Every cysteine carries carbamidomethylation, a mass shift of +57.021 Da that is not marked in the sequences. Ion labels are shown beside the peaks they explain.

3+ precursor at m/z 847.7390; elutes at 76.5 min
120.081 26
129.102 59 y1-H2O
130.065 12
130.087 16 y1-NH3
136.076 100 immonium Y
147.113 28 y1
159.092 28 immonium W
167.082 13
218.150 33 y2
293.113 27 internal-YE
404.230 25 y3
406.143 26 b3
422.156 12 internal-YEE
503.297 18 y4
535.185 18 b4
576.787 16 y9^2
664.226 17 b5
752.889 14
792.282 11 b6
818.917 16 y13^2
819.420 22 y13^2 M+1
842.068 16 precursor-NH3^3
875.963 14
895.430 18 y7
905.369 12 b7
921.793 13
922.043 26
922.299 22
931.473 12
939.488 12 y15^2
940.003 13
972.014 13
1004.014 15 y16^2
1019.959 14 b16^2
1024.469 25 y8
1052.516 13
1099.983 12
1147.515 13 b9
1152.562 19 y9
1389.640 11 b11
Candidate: (-17.03)-QMYEEQIKNLEKENYDVWAK (prob. 99%)
PTMs: cyclisation to pyroglutamate on the N-terminus
Calculated mass: 2540.1893 Da
Error: +2.3 ppm
Intensity explained: 76%
Backbone bonds with an ion: 13 of 19
Measured neutral mass: 2540.195 Da
Order taken from the database: Q1-Y3, K8-N9, L10-E11, N14-D16

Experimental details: The specimen is from Homo sapiens. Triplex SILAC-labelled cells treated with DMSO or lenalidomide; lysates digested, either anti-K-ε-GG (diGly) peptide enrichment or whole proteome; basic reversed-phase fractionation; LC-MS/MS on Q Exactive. Conditions of this sample: extract: whole proteome; method: triplex SILAC (light/medium/heavy), basic reversed-phase fractionation, Q Exactive; silac mix: light DMSO, medium lenalidomide 1 uM, heavy lenalidomide 10 uM; fraction: 03. Proteins were proteolysed with trypsin. Fragmentation mode: HCD.